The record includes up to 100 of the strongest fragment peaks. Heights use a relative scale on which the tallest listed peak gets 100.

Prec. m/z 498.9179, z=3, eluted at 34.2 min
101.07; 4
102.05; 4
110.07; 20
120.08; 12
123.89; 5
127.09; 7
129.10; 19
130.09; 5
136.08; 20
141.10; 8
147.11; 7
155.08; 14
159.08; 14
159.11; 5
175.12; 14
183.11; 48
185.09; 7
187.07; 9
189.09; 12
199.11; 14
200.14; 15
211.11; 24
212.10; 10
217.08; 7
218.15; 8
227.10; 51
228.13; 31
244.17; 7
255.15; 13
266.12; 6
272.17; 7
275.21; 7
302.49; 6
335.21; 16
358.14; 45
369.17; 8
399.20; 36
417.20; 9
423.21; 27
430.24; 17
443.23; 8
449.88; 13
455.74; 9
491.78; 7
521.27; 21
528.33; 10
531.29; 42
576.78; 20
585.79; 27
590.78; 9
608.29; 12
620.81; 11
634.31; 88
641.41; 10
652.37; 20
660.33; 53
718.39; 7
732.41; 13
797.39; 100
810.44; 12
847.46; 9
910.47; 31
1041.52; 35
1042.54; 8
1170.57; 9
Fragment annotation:
y1 +R: 175.12
y2 +P: 272.17
y4 +SA: 430.24
y5 +T: 531.29
y6 +E: 660.33
y7 +H: 797.39
y7(2+): 399.20
y8 +I: 910.47
y8(2+): 455.74
y9 +M: 1041.52
y9(2+): 521.27
y10 +E: 1170.57
y10(2+): 585.79
y11(2+) +P: 634.31
y11(3+): 423.21
b2 +LN: 228.13
b10(2+): 576.78
y2-NH3: 255.15
b2-NH3: 211.11
a2: 200.14
internal SA: 159.08
internal TS: 189.09
internal PE-CO: 199.11
internal NP: 212.10
internal PE: 227.10
internal PEM: 358.14
internal PEMIH: 608.29
Imm-E: 102.05
Imm-H: 110.07
Shortlist:
- LNPEMIHETSAPR (high)
Modified residues: none
Calculated mass: 1493.7297 Da
Precursor error: +1.5 ppm
Bonds covered: 11 of 12
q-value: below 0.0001
Measured neutral mass: 1493.732 Da
Order not fixed by the main ion series: L1-N2

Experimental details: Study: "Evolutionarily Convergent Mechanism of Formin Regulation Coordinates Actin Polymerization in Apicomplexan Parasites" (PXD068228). Biological source: Toxoplasma gondii ME49. Recorded for this sample: strain: ME49; extract: in-gel tryptic digest. Proteolytic enzyme: trypsin. Instrument: Orbitrap Eclipse.